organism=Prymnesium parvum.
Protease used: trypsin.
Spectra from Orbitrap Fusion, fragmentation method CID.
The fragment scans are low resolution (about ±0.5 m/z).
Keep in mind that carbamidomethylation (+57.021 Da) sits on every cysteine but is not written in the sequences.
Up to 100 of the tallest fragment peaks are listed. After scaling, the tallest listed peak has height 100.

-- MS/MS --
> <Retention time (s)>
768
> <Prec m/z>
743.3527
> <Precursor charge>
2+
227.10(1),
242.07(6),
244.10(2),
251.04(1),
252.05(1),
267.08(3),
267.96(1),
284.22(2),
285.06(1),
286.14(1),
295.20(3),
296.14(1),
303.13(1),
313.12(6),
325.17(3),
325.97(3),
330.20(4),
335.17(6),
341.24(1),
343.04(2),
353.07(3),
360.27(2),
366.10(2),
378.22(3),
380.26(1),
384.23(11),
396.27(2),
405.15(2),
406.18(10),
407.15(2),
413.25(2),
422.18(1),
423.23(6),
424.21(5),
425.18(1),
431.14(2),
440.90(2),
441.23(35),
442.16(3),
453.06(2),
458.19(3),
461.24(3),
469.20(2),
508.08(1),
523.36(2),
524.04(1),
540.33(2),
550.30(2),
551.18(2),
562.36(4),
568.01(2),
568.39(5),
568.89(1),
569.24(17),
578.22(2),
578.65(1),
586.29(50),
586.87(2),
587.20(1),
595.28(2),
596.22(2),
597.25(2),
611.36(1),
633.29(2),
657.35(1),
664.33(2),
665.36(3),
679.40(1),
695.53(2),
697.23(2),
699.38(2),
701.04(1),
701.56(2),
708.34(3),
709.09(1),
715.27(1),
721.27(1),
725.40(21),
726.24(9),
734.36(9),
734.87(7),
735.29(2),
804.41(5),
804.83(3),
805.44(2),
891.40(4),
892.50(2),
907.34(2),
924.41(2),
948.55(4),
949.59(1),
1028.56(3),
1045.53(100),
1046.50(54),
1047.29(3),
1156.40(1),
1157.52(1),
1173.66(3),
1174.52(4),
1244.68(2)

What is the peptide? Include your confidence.
PGSAQPGSGNATSAQR, high, 99%

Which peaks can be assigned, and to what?
242.07 = b3, 295.20 = b4-H2O, 313.12 = b4, 413.25 = a5, 423.23 = b5-H2O, 441.23 = b5, 442.16 = b5 13C, 461.24 = y4, 562.36 = y5, 664.33 = b8-H2O, 665.36 = b8-NH3, 734.36 = parent-H2O++, 804.41 = y8, 891.40 = y9, 892.50 = y9 13C, 948.55 = y10, 949.59 = y10 13C, 1028.56 = y11-NH3, 1045.53 = y11, 1046.50 = y11 13C, 1173.66 = y12, 1244.68 = y13

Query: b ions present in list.
b3, b4 and b5.

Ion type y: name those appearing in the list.
y4, y5, y8, y9, y10, y11, y12 and y13.

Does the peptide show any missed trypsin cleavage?
No, none.

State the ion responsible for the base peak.
That peak, m/z 1045.53, is y11: the last 11 residues (PGSGNATSAQR), charge 1+.